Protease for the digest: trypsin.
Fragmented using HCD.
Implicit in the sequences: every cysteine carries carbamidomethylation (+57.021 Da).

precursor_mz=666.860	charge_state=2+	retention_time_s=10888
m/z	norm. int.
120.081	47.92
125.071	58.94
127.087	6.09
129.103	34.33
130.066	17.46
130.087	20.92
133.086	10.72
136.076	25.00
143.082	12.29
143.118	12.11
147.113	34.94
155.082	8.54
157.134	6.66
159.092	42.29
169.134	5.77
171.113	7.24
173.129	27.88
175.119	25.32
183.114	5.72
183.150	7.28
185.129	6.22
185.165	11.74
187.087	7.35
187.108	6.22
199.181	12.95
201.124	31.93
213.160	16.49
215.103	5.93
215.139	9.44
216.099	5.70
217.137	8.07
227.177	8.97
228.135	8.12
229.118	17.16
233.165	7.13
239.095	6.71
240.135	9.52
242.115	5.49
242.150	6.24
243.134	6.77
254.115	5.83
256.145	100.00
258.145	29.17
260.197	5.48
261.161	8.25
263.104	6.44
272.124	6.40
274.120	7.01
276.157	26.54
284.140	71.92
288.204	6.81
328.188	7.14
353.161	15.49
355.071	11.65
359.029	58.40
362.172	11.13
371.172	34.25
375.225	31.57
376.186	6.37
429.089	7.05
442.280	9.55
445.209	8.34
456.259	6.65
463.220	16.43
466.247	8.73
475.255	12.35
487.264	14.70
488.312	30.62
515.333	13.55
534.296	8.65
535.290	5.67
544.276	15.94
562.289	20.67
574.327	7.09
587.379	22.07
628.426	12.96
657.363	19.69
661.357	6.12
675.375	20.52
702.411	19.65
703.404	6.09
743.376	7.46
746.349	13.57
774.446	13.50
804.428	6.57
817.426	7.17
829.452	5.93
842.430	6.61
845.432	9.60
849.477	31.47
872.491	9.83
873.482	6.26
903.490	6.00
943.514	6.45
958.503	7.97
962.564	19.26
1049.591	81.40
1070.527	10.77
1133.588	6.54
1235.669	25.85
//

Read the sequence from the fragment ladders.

The 2+ precursor ion, m/z 666.860, has neutral mass 1331.705 Da.

The y ladder begins at 19.018 (water plus a proton) and is read from the C-terminus:
y1 147.113: +128.095 = K
y2 276.157: +129.044 = E
y3 375.225: +99.068 = V
y4 488.312: +113.087 = L/I
y5 587.379: +99.067 = V
y6 702.411: +115.032 = D
y7 849.477: +147.066 = F
y8 962.564: +113.087 = L/I
y9 1049.591: +87.027 = S
y10 1235.669: +186.078 = W
From the last y ion up to MH+: 97.04 = P

b ions: N-terminus first, starting mass one proton (1.007):
b2 284.140: +283.133 = maybe P + W; order not shown
b3 371.172: +87.032 = S
b? 746.349: +375.177 = unidentified residues
b? 845.432: +99.083 = V
b? 958.503: +113.071 = L/I
Remaining mass between the last b ion and MH+ - H2O: 356.20 = unidentified residues

matched_peptide = PWSLFDVLVEK; calculated_mass = 1331.713 Da. Caveat: nothing in these steps tells L from I.

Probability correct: 0.99
Annotation: F immonium (120.08), y1-H2O (129.10), y1-NH3 (130.09), y1 (147.11), W immonium (159.09), internal SL-CO (173.13), internal SL-H2O (183.11), internal VL-CO (185.17), internal DV-CO (187.11), internal SL (201.12), internal VL (213.16), internal DV (215.10), internal VE (229.12), internal LF-CO (233.17), a2 (256.15), y2-H2O (258.15), internal LF (261.16), internal FD (263.10), internal WS (274.12), y2 (276.16), b2 (284.14), internal DVL (328.19), b3-H2O (353.16), internal FDV (362.17), b3 (371.17), y3 (375.23), internal LFD (376.19), internal SLFD (463.22), b4-H2O (466.25), internal LFDV (475.26), y4 (488.31), y5 (587.38), y6 (702.41), b6 (746.35), a7 (817.43), b7 (845.43), y7 (849.48), b8 (958.50), y8 (962.56), y9 (1049.59), y10 (1235.67)